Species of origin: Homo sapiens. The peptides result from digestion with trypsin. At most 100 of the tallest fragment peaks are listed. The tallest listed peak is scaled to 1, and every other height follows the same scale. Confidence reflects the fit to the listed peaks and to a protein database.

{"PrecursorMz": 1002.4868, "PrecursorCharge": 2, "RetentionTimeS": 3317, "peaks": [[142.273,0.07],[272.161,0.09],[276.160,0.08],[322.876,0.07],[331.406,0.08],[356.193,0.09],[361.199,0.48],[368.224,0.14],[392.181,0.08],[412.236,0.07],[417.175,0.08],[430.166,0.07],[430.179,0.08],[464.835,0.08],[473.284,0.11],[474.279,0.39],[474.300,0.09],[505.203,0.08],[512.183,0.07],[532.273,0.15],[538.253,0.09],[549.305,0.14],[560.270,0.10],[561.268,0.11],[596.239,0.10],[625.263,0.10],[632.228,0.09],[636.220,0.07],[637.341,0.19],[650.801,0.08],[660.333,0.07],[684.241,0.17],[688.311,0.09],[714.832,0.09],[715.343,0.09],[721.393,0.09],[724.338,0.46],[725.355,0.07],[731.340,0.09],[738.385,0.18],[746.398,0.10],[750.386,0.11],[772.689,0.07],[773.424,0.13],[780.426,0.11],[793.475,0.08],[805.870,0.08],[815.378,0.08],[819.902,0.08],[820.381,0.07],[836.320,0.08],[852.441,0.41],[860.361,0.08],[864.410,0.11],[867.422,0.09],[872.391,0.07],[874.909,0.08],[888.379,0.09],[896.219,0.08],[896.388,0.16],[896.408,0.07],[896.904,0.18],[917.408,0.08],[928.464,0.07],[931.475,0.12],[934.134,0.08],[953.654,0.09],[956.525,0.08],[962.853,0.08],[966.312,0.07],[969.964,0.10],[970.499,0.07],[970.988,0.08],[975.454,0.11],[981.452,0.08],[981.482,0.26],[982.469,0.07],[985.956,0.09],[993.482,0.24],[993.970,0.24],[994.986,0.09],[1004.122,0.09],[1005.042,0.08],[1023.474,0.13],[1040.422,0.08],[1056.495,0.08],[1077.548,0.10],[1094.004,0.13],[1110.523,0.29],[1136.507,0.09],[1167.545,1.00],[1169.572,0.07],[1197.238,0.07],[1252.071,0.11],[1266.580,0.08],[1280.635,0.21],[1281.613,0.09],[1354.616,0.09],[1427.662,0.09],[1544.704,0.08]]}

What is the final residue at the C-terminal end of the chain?
R (arginine).

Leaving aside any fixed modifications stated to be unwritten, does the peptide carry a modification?
Yes, the peptide has oxidation on M6.

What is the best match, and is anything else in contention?
VLYSNM[Oxidation]LGEENTYLWR
Certainty: 99%
Lower-ranked matches: nothing close

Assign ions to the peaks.
y_2 at 361.199; y_3 at 474.279; int. YSNM[Oxidation] at 512.183; b_5-17 at 560.270; y_4 at 637.341; b_6-64 at 660.333; b_6 at 724.338; y_5 at 738.385; b_7-64 at 773.424; y_13-18^2 at 805.870; b_7-17 at 820.381; y_6 at 852.441; y_14-64^2 at 864.410; y_14^2 at 896.408; y_7 at 981.482; precursor-18^2 at 993.482; precursor-17^2 at 993.970; b_9 at 1023.474; y_8 at 1110.523; y_9 at 1167.545; b_11 at 1266.580; y_10 at 1280.635; y_11 at 1427.662

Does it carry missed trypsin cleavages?
No missed cleavages.

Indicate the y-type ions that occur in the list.
y2, y3, y4, y5, y6, y7, y8, y9, y10, y11 and y14.

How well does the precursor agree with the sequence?
theoretical_mz=1002.4802; error=+6.6 ppm.

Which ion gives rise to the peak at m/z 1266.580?
The signal at m/z 1266.580 corresponds to b_11, namely the first 11 residues (VLYSNMLGEEN), charge 1+.